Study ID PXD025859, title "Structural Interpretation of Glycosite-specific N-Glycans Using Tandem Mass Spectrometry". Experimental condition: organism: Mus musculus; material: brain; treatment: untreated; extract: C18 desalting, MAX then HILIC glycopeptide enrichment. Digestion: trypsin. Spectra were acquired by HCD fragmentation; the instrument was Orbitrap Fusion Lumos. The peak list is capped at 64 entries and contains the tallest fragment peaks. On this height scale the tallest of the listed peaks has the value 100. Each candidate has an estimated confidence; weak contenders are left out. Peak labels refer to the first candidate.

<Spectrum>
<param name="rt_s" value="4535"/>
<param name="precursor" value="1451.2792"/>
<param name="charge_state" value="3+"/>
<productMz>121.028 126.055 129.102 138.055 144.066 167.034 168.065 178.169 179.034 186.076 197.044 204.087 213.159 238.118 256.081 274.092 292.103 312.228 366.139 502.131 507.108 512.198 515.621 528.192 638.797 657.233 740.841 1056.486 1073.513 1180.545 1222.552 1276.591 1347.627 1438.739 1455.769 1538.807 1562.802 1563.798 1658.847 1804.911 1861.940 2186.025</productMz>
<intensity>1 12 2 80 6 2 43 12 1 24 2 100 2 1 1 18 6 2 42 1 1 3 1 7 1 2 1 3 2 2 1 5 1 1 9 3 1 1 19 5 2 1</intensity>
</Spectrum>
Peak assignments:
mz,ion
1073.51,y10
213.16,b2 +VL
312.23,b3 +V
129.10,y1-18
1056.49,y10-17
138.06,HexNAc fragment
144.07,HexNAc fragment
168.07,HexNAc-2H2O
186.08,HexNAc-H2O
204.09,HexNAc
274.09,NeuAc-H2O
292.10,NeuAc
366.14,HexHexNAc
512.20,HexHexNAcFuc
528.19,Hex2HexNAc
657.23,HexHexNAcNeuAc
1455.77,Y0
1658.85,Y1
1804.91,Y1+Fuc
1861.94,Y2
2186.03,Y4
Assignment: VLVAPPSEEANTTK carrying about 2895 Da of N-glycan of unsettled composition, taking the precursor as the M+1 isotope peak (confidence 0.90)